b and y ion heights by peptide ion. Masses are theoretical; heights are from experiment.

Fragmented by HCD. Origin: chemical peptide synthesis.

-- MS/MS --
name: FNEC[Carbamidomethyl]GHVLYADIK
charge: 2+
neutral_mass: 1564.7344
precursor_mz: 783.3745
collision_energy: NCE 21
# Ion m/z  I(rel)  assignment
147.113  210  y1
260.197  999  y2
262.119  94  b2
375.224  63  y3
391.161  82  b3
446.261  121  y4
588.298  175  y10++
609.324  253  y5
652.819  305  y11++
653.780  146  b11++
709.840  226  y12++
722.408  243  y6
745.272  167  b6
821.477  150  y7
844.341  246  b7
957.425  209  b8
958.536  49  y8
1015.557  135  y9
1120.488  183  b9
1175.588  161  y10
1191.525  70  b10
1304.630  99  y11
1306.552  944  b11
1419.636  209  b12

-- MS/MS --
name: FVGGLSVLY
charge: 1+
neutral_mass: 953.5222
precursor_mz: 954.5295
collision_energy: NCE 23
# Ion m/z  I(rel)  assignment
247.144  23  b2
295.165  61  y2
304.166  5  b3
361.187  53  b4
394.234  19  y3
474.271  365  b5
481.266  77  y4
561.303  369  b6
594.350  26  y5
651.371  41  y6
660.372  999  b7
708.393  222  y7
773.456  966  b8
807.461  14  y8

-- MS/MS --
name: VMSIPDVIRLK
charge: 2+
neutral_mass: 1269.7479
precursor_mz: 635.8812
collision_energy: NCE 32
# Ion m/z  I(rel)  assignment
147.113  28  y1
231.116  167  b2
318.148  250  b3
416.298  10  y3
420.769  188  y7++
431.232  9  b4
477.311  9  y8++
520.827  9  y9++
529.382  14  y4
586.347  27  y10++
628.450  100  y5
743.477  33  y6
840.530  999  y7
953.614  37  y8
1040.646  266  y9
1171.687  27  y10

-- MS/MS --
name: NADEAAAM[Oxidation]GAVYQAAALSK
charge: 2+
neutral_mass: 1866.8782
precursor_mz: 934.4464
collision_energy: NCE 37
# Ion m/z  I(rel)  assignment
147.113  184  y1
186.087  999  b2
234.145  589  y2
301.114  408  b3
347.229  275  y3
418.266  345  y4
430.157  299  b4
489.303  325  y5
501.194  134  b5
560.340  370  y6
572.231  151  b6
643.268  52  b7
688.399  161  y7
851.462  261  y8
950.531  105  y9
1078.589  191  y11

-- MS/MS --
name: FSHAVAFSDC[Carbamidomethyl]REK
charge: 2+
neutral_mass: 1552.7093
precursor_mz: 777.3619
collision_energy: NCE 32
# Ion m/z  I(rel)  assignment
372.167  658  b3
443.204  795  b4
542.272  210  b5
592.287  609  y4
613.309  224  b6
660.312  675  y11++
794.346  264  y6
941.415  498  y7
1012.452  859  y8
1111.520  999  y9
1182.557  744  y10